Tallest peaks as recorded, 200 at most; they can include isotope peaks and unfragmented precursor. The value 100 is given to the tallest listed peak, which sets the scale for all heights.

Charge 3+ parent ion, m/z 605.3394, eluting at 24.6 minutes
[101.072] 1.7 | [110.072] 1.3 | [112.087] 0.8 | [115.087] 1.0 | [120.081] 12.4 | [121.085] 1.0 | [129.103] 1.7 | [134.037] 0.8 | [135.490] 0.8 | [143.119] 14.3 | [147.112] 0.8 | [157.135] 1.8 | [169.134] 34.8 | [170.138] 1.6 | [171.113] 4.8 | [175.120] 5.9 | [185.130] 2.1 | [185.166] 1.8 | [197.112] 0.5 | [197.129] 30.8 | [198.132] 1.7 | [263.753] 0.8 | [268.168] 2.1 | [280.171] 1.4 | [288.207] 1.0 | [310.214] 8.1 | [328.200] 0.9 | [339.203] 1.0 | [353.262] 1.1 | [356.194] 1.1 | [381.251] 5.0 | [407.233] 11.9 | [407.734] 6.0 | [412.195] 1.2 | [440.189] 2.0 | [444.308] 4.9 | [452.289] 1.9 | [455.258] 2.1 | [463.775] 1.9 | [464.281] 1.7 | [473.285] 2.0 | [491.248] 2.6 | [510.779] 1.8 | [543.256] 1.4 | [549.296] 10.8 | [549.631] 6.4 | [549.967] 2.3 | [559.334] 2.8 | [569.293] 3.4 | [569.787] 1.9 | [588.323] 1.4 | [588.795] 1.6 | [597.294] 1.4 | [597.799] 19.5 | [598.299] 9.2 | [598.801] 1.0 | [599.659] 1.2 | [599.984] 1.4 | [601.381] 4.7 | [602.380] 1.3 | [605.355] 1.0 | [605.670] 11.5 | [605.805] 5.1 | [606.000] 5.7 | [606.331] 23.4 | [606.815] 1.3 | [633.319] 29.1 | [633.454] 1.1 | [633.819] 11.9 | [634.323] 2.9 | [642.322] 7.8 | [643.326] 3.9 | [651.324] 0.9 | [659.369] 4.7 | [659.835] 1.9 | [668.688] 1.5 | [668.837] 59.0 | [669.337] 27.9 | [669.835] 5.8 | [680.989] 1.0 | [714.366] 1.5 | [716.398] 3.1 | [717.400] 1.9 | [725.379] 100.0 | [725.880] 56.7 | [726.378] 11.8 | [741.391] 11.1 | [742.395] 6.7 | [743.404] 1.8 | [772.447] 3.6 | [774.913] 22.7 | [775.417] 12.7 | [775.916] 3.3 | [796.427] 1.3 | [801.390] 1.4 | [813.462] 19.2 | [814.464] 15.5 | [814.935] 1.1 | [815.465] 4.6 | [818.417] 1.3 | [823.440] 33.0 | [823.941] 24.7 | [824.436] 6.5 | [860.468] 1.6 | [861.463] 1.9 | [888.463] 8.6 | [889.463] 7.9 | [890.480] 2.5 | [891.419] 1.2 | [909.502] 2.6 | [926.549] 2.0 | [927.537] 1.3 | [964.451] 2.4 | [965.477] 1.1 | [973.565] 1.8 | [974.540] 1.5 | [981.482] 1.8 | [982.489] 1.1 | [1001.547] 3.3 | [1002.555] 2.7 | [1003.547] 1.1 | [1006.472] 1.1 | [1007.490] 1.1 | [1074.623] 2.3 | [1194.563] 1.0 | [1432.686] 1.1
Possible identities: {"ERADAVVFLPDKNLAR": "99%"}
Monoisotopic mass: 1812.9846 Da; Explained intensity: 18%; Cleavages seen: 8 of 15; Species: Nitratidesulfovibrio vulgaris; Residues whose order the peaks leave open: E1-A5, P10-D11, N13-A15
Fragment ions: {"175.120": "y(1) +R", "473.285": "y(4) +NLA", "601.381": "y(5) +K", "813.462": "y(7) +PD", "407.233": "y(7)^2", "926.549": "y(8) +L", "463.775": "y(8)^2", "543.256": "b(5)", "642.322": "b(6) +V", "741.391": "b(7) +V", "888.463": "b(8) +F", "1001.547": "b(9) +L", "796.427": "y(7)-NH3", "455.258": "y(8)-NH3^2", "860.468": "a(8)", "599.659": "p-NH3^3", "112.087": "immonium R-NH3", "120.081": "immonium F", "121.085": "immonium F+i", "407.734": "y(7)^2+i", "464.281": "y(8)^2+i", "602.380": "y(5)+i", "643.326": "b(6)+i", "742.395": "b(7)+i", "743.404": "b(7)+2i", "814.464": "y(7)+i", "815.465": "y(7)+2i", "889.463": "b(8)+i", "1002.555": "b(9)+i"}

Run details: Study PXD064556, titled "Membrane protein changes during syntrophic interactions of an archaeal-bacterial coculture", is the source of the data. Organisms in this study: Nitratidesulfovibrio vulgaris str. Hildenborough and Methanococcus maripaludis S2. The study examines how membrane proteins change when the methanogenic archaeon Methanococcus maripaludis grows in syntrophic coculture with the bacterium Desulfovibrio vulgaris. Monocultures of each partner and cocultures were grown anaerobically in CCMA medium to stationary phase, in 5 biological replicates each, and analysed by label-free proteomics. Recorded for this sample: material: whole cells; medium: CCMA medium, anaerobic, 37 °C; time: stationary phase. Enzymatic digestion was performed using trypsin. MS/MS on Orbitrap Exploris 480, fragmentation by HCD.